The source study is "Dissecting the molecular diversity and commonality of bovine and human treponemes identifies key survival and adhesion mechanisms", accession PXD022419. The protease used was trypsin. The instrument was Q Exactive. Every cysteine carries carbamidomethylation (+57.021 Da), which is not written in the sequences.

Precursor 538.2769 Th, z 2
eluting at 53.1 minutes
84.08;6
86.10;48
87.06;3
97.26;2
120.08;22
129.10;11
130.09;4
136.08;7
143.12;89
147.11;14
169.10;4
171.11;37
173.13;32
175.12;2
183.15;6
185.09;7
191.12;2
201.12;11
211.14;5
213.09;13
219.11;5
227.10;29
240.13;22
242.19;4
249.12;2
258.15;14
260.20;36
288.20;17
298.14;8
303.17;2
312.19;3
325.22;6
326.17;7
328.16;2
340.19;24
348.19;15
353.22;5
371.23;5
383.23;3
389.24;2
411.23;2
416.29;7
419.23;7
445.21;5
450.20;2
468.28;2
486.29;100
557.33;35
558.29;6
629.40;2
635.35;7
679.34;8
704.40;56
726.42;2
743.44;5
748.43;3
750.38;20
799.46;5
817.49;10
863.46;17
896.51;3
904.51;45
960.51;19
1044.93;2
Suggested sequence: DPIAFEDIR, near certain, 99%
Modified residues: none
Theoretical neutral mass: 1074.5346 Da
Error: +4.3 ppm
Matched intensity: 20%
Backbone bonds with an ion: 6 of 8
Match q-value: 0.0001
Source protein: Lipoprotein (FUT82_11900, A0AAE6IUW1)
Position in protein: 181-189
Neutral mass: 1074.539 Da
Residues the ladder does not order: F5-D7
Ions assigned: 86.10 Imm-L/I, 120.08 Imm-F, 175.12 y1+, 185.09 a2+, 213.09 b2+, 288.20 y2+, 326.17 b3+, 679.34 y5+, 750.38 y6+, 863.46 y7+, 960.51 y8+
Another precursor seems to contribute: AVSLFAPEIK, 2+, precursor 537.81. Ions: 147.11 y1+, 171.11 b2+, 258.15 b3+, 260.20 y2+, 371.23 b4+, 389.24 y3+, 486.29 y4+, 557.33 y5+, 704.40 y6+, 817.49 y7+, 904.51 y8+